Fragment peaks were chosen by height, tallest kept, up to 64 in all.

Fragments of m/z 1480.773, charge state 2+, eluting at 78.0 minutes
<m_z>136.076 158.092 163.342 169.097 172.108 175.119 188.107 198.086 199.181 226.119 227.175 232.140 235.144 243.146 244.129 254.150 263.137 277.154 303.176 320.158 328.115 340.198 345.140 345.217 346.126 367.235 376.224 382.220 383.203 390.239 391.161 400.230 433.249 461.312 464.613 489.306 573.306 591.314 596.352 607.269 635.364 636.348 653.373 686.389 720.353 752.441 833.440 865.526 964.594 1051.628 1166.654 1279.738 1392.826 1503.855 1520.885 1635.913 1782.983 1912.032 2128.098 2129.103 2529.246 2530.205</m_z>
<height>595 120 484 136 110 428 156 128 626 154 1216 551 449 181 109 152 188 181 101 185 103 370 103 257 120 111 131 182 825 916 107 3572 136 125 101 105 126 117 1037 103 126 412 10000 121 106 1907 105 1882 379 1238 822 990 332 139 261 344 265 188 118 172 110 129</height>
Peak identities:
* 136.076 = imm Y
* 158.092 = y1-NH3
* 169.097 = int(PA)
* 175.119 = y1
* 199.181 = a2
* 226.119 = int(PAG)
* 227.175 = b2
* 232.140 = y2
* 235.144 = int(YV-CO)
* 244.129 = int(VGS)
* 254.150 = int(VGP)
* 263.137 = int(YV)
* 277.154 = int(IY)
* 303.176 = y3
* 328.115 = int(ESE-H2O)
* 345.140 = int(GSAE)
* 346.126 = int(ESE)
* 367.235 = int(LVGP)
* 376.224 = int(IYV)
* 382.220 = y4-H2O
* 383.203 = y4-NH3
* 390.239 = b3
* 391.161 = int(FDQ)
* 400.230 = y4
* 461.312 = a4
* 489.306 = b4
* 596.352 = y6
* 636.348 = y7-NH3
* 653.373 = y7
* 686.389 = b7-H2O
* 752.441 = y8
* 833.440 = b8
* 865.526 = y9
* 964.594 = y10
* 1051.628 = y11
* 1166.654 = y12
* 1279.738 = y13
* 1392.826 = y14
* 1503.855 = y15-NH3
* 1520.885 = y15
* 1635.913 = y16
* 1782.983 = y17
* 1912.032 = y18
* 2128.098 = y20
* 2129.103 = y20 isotope
Plausible peptides:
  IIYVGSAESEEFDQILDSVLVGPVPAGR (prob. 99%)
Mods: none
Formula: C133H210N32O44
Theoretical neutral mass: 2959.5179 Da
Intensity explained: 92%
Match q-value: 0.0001
Precursor neutral mass: 2959.531 Da

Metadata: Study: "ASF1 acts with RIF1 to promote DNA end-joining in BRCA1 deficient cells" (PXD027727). The sample was obtained from Homo sapiens. Recorded for this sample: strain: HEK293T; material: cells; genotype: overexpression of SFB-tagged ASF1B; treatment: bait: SFB-ASF1B; extract: tandem affinity purification. Proteins were digested with trypsin. Data were collected with HCD fragmentation on Q Exactive HF.